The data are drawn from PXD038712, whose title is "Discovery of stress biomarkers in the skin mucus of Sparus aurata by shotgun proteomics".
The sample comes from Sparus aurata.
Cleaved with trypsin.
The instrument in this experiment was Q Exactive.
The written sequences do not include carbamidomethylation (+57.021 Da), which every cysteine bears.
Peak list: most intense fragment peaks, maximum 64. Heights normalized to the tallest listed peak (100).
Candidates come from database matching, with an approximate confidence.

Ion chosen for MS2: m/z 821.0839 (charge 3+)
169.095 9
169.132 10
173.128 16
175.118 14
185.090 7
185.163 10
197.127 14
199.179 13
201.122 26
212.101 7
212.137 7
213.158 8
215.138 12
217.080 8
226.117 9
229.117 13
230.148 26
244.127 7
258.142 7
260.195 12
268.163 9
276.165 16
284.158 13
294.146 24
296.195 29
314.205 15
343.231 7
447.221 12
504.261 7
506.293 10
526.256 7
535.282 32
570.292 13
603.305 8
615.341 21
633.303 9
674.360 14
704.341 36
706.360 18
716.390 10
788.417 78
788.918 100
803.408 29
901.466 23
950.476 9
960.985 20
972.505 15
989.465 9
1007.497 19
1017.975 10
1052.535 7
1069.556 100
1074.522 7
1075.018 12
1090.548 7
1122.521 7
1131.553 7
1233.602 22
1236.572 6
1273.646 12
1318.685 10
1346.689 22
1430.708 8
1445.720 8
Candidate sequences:
  LSIIVDKIDNNNDGFVAEDELK (0.99)
From protein: Calumenin a (CALU, A0A671UDV4); Protein's organism: Sparus aurata; Residues the ladder does not order: L1-S2, V5-N11, D19-E20, L21-K22
Peak assignments:
ion	m/z
y6	704.341
y7	803.408
b3-H2O	296.195
b2	201.122
y9	1007.497
a2	173.128
b3	314.205
y19^2+ isotope	1075.018
internal-FVAE	447.221
y2	260.195
y18^2+	1017.975
y5	633.303
y8	950.476
y4	504.261
y10	1122.521
y19^2+	1074.522
y11	1236.572